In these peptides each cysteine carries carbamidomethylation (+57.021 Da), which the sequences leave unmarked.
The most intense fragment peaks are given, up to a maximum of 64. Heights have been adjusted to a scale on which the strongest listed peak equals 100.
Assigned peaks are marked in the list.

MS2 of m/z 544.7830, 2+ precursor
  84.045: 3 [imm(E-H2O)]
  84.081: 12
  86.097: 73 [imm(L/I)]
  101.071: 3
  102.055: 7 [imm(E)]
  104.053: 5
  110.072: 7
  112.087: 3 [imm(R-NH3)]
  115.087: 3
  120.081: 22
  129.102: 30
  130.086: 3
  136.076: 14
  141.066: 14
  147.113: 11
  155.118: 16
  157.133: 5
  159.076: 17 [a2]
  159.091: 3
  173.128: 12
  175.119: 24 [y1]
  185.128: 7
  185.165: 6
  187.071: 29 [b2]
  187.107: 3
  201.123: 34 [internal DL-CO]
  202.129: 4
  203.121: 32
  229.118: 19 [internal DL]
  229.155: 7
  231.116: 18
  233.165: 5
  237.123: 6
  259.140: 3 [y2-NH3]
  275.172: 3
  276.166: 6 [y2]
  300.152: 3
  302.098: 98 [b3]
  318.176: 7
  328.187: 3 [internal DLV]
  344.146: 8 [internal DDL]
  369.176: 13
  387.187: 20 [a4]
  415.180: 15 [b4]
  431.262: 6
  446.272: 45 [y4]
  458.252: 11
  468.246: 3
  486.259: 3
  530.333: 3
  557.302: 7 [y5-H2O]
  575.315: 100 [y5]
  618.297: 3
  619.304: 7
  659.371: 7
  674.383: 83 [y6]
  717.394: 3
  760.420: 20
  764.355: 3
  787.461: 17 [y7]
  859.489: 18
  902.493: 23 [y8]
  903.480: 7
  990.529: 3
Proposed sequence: ADDLVEGLTR
Confidence in the match: 99%
Close rivals: none in contention
Modifications: none | Mass error: +0.5 ppm | Bond coverage: 7 of 9 | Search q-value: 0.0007 | Source protein: Large ribosomal subunit protein uL22 (rplV, Q0RRR6) | Protein positions: 2-11 | Species: Frankia alni

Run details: This one is from Frankia alni. Experimental condition: strain: ACN14a. The proteins underwent trypsin digestion. Instrument for these spectra: Q Exactive HF.